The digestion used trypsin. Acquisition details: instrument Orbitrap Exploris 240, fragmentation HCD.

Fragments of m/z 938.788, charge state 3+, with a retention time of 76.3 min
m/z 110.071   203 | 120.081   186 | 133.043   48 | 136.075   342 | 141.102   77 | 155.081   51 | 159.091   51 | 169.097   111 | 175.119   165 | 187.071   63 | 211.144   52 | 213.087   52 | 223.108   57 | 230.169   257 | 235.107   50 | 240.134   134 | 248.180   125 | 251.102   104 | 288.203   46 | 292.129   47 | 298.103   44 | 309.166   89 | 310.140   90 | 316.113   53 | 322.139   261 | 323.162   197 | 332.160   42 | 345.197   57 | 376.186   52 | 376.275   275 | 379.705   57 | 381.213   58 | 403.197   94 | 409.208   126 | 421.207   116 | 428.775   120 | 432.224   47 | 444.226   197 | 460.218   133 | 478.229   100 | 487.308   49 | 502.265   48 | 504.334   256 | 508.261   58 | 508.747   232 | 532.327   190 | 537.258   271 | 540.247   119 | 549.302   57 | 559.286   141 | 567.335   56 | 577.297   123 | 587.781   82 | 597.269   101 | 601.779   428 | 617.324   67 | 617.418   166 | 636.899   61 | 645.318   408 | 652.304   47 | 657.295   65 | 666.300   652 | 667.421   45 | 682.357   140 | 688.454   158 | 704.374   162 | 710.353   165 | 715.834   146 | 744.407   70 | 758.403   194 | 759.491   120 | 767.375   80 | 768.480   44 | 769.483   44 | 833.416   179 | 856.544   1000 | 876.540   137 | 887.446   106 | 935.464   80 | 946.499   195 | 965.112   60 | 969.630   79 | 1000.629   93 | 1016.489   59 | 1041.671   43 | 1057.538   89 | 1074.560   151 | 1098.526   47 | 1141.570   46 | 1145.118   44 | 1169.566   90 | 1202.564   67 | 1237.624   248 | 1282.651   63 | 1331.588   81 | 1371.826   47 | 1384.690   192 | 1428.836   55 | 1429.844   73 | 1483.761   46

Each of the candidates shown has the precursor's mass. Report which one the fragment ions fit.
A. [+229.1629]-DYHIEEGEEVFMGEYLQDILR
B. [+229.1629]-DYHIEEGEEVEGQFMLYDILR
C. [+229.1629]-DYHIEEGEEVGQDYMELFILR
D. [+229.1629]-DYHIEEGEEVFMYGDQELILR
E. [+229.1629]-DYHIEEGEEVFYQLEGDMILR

It's E: [+229.1629]-DYHIEEGEEVFYQLEGDMILR. Matched b and y ions per candidate: 21 for A, 20 for B, 20 for C, 21 for D and 25 for E.

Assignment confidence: secure, 99%
Identified fragments: 175.12 is y1; 288.20 is y2; 532.33 is y4; 704.37 is y6; 833.42 is y7; 946.50 is y8; 1074.56 is y9; 1237.62 is y10; 1384.69 is y11; 1483.76 is y12; 345.20 is b1; 508.26 is b2; 645.32 is b3; 323.16 is b3^2; 758.40 is b4; 379.71 is b4^2; 887.45 is b5; 444.23 is b5^2; 1016.49 is b6; 508.75 is b6^2; 537.26 is b7^2; 601.78 is b8^2; 1331.59 is b9; 666.30 is b9^2; 715.83 is b10^2; 1057.54 is y9-NH3; 657.30 is b9-H2O^2; 617.32 is a3; 187.07 is EG internal; 292.13 is YQ internal; 298.10 is EEG-H2O internal; 316.11 is EEG internal; 376.19 is EVF internal; 110.07 is imm. H; 120.08 is imm. F; 136.08 is imm. Y; 230.17 is cleaved tag